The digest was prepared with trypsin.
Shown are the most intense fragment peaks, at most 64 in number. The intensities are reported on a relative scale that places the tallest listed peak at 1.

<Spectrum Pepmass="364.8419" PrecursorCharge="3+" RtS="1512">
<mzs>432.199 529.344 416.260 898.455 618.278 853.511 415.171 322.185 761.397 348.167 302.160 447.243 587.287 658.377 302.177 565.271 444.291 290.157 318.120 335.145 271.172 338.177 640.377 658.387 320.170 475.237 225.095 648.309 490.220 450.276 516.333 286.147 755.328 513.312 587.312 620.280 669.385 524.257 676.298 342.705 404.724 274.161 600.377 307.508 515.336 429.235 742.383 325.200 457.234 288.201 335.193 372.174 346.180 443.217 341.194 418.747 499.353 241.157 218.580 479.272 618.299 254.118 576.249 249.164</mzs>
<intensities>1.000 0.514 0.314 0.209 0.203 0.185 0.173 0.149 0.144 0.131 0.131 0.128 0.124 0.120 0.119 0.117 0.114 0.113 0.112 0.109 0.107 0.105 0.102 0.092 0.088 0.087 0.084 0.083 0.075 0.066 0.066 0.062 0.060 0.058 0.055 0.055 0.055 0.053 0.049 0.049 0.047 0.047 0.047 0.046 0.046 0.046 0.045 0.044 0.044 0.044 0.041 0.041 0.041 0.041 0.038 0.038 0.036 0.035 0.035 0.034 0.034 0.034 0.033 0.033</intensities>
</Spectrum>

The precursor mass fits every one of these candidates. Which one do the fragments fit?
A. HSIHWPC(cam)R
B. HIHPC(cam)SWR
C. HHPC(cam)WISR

The answer is HSIHWPC(cam)R, option A.

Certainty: 99%
Matched peaks: b2 (225.10); y2-NH3 (318.12); b3-H2O (320.17); y2 (335.15); b3 (338.18); y3-NH3 (415.17); y3 (432.20); a4 (447.24); b4 (475.24); int(SIHW) (524.26); y4 (618.28); y5 (755.33)